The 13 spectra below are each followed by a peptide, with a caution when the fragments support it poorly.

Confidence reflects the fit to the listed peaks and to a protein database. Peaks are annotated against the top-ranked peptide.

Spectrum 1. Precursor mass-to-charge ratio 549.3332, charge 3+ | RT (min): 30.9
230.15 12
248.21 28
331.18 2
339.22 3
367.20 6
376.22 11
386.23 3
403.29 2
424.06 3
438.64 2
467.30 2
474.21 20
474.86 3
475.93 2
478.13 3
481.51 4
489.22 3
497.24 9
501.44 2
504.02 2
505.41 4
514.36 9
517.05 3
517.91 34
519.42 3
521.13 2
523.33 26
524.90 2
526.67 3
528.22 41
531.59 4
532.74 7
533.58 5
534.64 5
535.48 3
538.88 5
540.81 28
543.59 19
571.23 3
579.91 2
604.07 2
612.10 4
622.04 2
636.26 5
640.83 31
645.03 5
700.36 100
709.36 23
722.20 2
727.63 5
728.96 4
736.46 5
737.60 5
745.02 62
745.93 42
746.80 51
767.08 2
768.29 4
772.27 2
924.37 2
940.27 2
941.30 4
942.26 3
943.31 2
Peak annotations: no ion series assigned
Plausible peptides: no reliable match

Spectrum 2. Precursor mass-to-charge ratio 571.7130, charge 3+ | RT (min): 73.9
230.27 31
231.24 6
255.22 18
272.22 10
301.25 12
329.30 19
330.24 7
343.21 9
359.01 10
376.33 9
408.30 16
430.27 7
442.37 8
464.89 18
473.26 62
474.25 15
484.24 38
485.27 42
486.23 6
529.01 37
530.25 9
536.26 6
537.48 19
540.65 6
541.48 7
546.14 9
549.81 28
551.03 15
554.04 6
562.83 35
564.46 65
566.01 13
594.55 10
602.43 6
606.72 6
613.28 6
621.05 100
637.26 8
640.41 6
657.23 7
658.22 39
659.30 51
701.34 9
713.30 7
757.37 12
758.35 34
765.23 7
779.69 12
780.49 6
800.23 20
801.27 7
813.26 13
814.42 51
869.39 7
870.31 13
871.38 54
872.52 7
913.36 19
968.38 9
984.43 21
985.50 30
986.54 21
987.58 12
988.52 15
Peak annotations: b7++ 621.05, y2 473.26, b5++ 529.01, y4++ 329.30, b4++ 464.89, b3++ 408.30, y2 13C 474.25, precursor-H2O+++ 566.01, b2++ 359.01, y1 376.33, y4-NH3 640.41
Plausible peptides:
* (tmt)-K(tmt)EVIQALPK(tmt) - 80%

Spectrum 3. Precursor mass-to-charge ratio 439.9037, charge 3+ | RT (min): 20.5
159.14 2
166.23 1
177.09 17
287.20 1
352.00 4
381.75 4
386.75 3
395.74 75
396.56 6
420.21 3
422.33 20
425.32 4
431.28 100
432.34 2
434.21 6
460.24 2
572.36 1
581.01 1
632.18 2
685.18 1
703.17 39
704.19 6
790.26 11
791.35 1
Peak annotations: precursor-H2O+++ 434.21, y5++ 352.00, y3 460.24
Plausible peptides:
* (tmt)-EQEELERR - 90%
Theoretical neutral mass: 1316.6887 Da
Share of listed intensity explained: 4%
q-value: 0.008
Organism: Mus musculus

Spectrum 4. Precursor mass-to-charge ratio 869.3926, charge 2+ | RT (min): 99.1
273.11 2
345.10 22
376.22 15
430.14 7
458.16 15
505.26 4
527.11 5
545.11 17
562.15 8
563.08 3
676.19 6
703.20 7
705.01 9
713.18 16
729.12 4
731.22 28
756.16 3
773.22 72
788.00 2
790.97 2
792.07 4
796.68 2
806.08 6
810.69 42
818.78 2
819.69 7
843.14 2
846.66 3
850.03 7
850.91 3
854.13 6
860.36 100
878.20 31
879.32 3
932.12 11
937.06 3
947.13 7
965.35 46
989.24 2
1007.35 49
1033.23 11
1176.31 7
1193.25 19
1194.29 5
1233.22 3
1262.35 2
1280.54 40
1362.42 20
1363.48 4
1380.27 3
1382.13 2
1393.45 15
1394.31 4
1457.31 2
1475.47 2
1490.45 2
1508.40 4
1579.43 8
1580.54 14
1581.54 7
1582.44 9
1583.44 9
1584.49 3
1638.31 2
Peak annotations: no ion series assigned
Plausible peptides: unassigned

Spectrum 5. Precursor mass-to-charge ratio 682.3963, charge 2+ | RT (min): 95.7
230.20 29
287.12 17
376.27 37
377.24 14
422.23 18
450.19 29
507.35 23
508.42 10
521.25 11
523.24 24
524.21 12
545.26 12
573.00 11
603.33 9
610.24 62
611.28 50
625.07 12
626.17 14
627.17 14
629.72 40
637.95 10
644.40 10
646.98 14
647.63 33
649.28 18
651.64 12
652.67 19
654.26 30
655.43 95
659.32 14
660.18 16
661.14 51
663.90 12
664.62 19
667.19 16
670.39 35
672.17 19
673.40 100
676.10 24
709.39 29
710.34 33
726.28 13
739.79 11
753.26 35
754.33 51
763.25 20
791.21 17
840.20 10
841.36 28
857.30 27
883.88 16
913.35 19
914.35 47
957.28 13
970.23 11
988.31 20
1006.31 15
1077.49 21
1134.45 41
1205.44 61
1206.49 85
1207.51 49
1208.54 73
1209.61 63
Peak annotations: y3 610.24, y1 376.27, b5 753.26, b4 654.26, b2 450.19, y4 709.39, y2 523.24, b3 507.35, y6 913.35, a2 422.23, b1 287.12, b3 13C 508.42
Plausible peptides:
* (tmt)-GYGFVSFK(tmt) as its M+1 isotope - 85%
Theoretical neutral mass: 1361.7749 Da
Share of listed intensity explained: 18%

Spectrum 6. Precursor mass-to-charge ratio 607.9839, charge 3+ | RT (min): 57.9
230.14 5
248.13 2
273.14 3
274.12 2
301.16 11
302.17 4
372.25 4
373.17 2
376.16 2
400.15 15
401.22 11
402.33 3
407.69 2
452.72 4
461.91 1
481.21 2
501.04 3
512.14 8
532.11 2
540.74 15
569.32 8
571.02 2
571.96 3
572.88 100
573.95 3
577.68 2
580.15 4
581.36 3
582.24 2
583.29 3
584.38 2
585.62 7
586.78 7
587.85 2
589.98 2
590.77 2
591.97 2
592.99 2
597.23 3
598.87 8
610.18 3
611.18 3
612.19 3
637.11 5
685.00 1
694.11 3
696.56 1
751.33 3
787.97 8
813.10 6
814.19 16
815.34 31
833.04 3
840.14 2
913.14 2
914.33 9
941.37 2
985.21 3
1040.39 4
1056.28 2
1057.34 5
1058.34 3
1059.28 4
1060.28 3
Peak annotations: no ion series assigned
Plausible peptides: unidentified

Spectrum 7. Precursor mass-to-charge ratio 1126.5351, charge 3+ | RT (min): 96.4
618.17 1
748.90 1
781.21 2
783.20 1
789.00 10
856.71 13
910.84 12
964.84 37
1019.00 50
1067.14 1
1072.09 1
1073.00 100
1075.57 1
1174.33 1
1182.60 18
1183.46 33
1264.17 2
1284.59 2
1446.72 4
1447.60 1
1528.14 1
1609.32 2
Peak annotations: no ion series assigned
Plausible peptides: unknown

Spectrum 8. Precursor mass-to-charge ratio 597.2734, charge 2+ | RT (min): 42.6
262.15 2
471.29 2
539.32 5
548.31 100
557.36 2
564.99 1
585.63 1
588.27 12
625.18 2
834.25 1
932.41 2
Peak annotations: precursor-H3PO4++ 548.31, precursor-H2O++ 588.27, y2 262.15, y5 625.18, b6 932.41, b3-H3PO4 471.29, b6-H3PO4 834.25
Plausible peptides:
* (tmt)-TAS(ph)FSESR - 35%
* (tmt)-T(ph)ASFSESR - 20%

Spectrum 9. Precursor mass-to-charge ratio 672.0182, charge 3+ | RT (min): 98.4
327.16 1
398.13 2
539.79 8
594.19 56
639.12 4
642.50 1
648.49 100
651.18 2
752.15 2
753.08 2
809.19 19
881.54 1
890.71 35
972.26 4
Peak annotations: no ion series assigned
Plausible peptides: no reliable match

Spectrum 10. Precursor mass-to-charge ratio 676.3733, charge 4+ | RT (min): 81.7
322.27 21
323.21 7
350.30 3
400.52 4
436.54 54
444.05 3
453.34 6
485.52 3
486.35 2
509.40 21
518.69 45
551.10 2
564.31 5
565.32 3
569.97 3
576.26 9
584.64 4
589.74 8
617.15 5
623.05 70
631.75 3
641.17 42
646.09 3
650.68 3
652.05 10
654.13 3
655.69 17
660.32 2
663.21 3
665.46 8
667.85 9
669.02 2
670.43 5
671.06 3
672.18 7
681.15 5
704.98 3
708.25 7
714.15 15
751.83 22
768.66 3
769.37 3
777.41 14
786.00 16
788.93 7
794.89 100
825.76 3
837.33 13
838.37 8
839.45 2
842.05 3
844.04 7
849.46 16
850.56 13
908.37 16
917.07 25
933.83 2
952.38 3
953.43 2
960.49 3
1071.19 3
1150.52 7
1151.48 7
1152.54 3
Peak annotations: b17+++ 794.89, b12+++ 623.05, b5++ 436.54, b9+++ 518.69, b16+++ 751.83, y2 322.27, b15+++ 714.15, b9++ 777.41, y7 837.33, b13+++ 652.05, y10++ 576.26, y7 13C 838.37, y4 564.31, y8 952.38, y4 13C 565.32, y8 13C 953.43
Plausible peptides:
* (tmt)-RLPC(cam)DQK(tmt)PVPTDSSVLEFR - 75%

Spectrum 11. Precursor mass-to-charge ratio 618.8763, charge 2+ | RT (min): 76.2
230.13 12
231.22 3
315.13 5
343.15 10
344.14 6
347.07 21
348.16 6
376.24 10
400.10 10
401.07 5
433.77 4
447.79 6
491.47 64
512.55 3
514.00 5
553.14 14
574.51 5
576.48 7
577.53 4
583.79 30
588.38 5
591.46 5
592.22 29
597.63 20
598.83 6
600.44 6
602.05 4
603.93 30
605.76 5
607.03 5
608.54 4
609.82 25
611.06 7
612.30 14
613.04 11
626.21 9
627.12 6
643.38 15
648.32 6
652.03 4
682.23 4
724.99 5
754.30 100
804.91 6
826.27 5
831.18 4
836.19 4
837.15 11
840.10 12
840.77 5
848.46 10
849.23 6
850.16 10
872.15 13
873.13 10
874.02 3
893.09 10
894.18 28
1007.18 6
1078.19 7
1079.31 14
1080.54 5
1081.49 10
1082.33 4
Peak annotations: no ion series assigned
Plausible peptides: unknown

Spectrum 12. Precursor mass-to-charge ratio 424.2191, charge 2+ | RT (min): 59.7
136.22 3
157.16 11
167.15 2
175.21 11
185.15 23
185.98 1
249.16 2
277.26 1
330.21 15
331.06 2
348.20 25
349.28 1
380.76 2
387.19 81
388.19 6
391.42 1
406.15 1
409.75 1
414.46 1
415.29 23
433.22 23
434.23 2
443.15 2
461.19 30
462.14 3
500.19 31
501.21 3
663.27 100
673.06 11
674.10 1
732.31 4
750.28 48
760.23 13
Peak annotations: no ion series assigned
Plausible peptides: no confident match

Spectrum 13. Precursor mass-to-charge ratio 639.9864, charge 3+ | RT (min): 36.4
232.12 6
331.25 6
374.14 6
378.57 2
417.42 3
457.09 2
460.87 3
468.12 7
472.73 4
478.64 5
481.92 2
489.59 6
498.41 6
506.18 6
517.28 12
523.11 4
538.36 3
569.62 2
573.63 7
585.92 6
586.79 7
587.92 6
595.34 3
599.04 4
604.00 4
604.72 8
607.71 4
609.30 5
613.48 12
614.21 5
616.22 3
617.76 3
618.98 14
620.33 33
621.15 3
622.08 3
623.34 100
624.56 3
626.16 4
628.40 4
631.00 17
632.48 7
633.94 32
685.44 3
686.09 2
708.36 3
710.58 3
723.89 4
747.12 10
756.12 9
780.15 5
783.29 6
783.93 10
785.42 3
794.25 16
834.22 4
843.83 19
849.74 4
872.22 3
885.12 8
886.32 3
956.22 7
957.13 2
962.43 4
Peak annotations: no ion series assigned
Plausible peptides: no peptide assigned

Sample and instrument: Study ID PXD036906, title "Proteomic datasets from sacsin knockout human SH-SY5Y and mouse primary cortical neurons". Biological source: Mus musculus. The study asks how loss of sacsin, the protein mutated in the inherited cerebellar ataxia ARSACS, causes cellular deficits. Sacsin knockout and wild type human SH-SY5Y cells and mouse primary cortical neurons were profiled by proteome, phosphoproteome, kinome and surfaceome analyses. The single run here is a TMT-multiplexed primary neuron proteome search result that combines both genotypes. Lysates acetone precipitated, reduced, alkylated, trypsin digested, TMT labelled and mixed, high pH reversed-phase fractionated into 24 concatenated fractions; nanoLC C18 on Orbitrap Fusion Lumos in SPS-MS3 mode. Digest: trypsin. Fragmentation: CID. Fragment tolerance: 0.5 m/z.